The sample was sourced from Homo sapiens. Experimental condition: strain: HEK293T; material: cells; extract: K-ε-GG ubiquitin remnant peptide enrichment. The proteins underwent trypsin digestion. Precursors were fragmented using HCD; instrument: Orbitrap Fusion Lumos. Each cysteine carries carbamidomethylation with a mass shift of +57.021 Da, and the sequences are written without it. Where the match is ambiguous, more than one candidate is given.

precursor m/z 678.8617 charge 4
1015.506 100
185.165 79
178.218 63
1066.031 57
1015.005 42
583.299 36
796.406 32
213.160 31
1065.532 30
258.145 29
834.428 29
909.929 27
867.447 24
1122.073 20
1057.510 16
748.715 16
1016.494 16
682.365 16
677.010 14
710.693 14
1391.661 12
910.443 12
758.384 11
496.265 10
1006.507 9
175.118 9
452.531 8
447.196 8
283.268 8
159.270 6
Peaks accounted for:
* 175.118 = y1
* 496.265 = y4
* 583.299 = y5
* 682.365 = y6
* 796.406 = y7
* 867.447 = y8
* 909.929 = y14^2+
* 1015.005 = y16^2+
* 677.010 = y16^3+
* 1065.532 = y17^2+
* 710.693 = y17^3+
* 1122.073 = y18^2+
* 213.160 = b2
* 1006.507 = y16-17^2+
* 185.165 = a2
* 258.145 = internal SGI
* 1015.506 = y16^2+ iso1
* 1066.031 = y17^2+ iso1
First choice: IVSGIITPIHEQWEK(+114.04)ANVSSPHR
Confidence: 99%
Formula: C120H190N36O36
Calculated monoisotopic mass: 2711.4143 Da
Precursor error: +1.2 ppm
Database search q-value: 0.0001
Organism: Homo sapiens
Neutral mass: 2711.418 Da